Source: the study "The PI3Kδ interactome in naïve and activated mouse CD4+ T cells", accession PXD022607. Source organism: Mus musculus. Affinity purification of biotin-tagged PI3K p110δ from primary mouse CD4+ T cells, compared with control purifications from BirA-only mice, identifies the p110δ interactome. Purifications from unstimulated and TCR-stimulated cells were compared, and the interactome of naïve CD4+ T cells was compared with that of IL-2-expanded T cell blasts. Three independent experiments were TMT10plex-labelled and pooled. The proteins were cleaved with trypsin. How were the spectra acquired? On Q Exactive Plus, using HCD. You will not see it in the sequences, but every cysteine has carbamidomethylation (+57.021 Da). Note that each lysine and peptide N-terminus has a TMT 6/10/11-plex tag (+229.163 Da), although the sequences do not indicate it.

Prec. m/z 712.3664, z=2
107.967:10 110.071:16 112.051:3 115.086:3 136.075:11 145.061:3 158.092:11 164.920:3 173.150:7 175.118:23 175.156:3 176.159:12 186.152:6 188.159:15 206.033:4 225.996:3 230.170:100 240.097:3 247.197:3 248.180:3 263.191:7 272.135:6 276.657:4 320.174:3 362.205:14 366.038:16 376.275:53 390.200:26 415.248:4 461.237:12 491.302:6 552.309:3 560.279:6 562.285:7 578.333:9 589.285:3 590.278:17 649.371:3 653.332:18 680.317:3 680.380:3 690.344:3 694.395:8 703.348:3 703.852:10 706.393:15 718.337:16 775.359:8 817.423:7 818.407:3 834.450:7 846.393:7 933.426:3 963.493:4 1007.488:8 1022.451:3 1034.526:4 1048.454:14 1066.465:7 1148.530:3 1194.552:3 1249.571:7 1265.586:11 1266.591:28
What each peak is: 376.275 is y1 +K | 491.302 is y2 +D | 578.333 is y3 +S | 649.371 is y4 +A | 706.393 is y5 +G | 834.450 is y6 +Q | 963.493 is y7 +E | 1034.526 is y8 +A | 390.200 is b1 +C | 461.237 is b2 +A | 590.278 is b3 +E | 718.337 is b4 +Q | 775.359 is b5 +G | 846.393 is b6 +A | 933.426 is b7 +S | 1048.454 is b8 +D | 817.423 is y6-NH3 | 362.205 is a1 | 562.285 is a3 | 690.344 is a4 | 818.407 is a6 | 703.852 is p-NH3 2+ | 230.170 is whole tag
Candidate: CAEQGASDK (0.99)
Theoretical neutral mass: 1422.7179 Da; Precursor mass error: +0.3 ppm; Bonds covered: 8 of 8; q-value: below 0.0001; Protein: Elongation factor-like GTPase 1 (Efl1, Q8C0D5); Taxon: Mus musculus; Measured neutral mass: 1422.718 Da